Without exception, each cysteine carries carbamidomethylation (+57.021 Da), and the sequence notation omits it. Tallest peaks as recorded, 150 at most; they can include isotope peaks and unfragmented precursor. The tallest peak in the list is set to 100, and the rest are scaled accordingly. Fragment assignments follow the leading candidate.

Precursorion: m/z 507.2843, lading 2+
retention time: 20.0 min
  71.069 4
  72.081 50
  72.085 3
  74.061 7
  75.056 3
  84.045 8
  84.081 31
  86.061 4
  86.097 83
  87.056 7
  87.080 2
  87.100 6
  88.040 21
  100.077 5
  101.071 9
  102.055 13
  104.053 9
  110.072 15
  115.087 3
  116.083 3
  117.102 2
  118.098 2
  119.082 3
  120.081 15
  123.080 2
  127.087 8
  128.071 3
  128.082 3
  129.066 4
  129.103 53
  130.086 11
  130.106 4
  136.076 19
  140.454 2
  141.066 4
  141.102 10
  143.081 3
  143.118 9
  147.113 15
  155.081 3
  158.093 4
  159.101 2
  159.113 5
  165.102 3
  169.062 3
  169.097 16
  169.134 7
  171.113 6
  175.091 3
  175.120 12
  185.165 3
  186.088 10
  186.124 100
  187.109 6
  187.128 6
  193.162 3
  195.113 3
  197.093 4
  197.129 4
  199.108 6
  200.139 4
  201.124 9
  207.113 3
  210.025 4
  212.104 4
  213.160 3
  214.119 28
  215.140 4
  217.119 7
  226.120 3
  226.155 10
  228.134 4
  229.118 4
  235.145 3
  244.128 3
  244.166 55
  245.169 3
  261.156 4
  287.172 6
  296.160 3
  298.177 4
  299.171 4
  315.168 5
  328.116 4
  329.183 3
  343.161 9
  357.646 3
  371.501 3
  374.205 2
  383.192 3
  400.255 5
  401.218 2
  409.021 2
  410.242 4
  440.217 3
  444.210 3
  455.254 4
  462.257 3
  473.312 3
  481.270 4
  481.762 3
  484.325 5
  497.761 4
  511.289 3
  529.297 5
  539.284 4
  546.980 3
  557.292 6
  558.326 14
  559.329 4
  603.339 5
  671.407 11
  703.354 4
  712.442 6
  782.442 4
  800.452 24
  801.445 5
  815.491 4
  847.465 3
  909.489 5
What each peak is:
m/z 147.11: y1+ +K
m/z 244.17: y2+ +P
m/z 400.26: y4+ +GV
m/z 558.33: y6+ +GT
m/z 671.41: y7+ +I
m/z 800.45: y8+ +E
m/z 214.12: b2+ +NV
m/z 343.16: b3+ +E
m/z 129.10: y1-H2O+
m/z 130.09: y1-NH3+
m/z 226.16: y2-H2O+
m/z 782.44: y8-H2O+
m/z 197.09: b2-NH3+
m/z 87.06: a1+
m/z 186.12: a2+
m/z 315.17: a3+
m/z 143.12: int IG-CO
m/z 169.13: int VP-CO
m/z 171.11: int IG
m/z 197.13: int VP
m/z 201.12: int VE-CO
m/z 229.12: int VE
m/z 329.18: int IGTG
m/z 72.08: imm(V)
m/z 74.06: imm(T)
m/z 84.05: imm(E-H2O)
m/z 84.08: imm(K-NH3)
m/z 86.10: imm(L/I)
m/z 102.06: imm(E)
m/z 87.10: imm(L/I) 13C
m/z 130.11: y1-H2O+ 13C
m/z 187.13: a2+ 13C
m/z 245.17: y2+ 13C
m/z 559.33: y6+ 13C
Rank 1: NVEIGTGVPK
Match probability: 0.99
Close rivals: none in contention
Modified residues: none
Formula: C44H76N12O15
Theoretical neutral mass: 1012.5553 Da
Precursor error: -1.2 ppm
Intensity explained: 60%
Backbone bonds with an ion: 6 of 9
Source protein: 3-dehydroquinate dehydratase (aroD, B0MDV6)
Location: 8-17
Protein's organism: Anaerostipes caccae
Precursor neutral mass: 1012.554 Da

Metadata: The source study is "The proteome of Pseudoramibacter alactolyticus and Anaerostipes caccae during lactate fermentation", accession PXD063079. Species in the dataset: Anaerostipes caccae and Pseudoramibacter alactolyticus. Sample conditions: material: cells; time: mid-exponential phase. Digested with trypsin. Note that the data were acquired on Q Exactive with HCD fragmentation.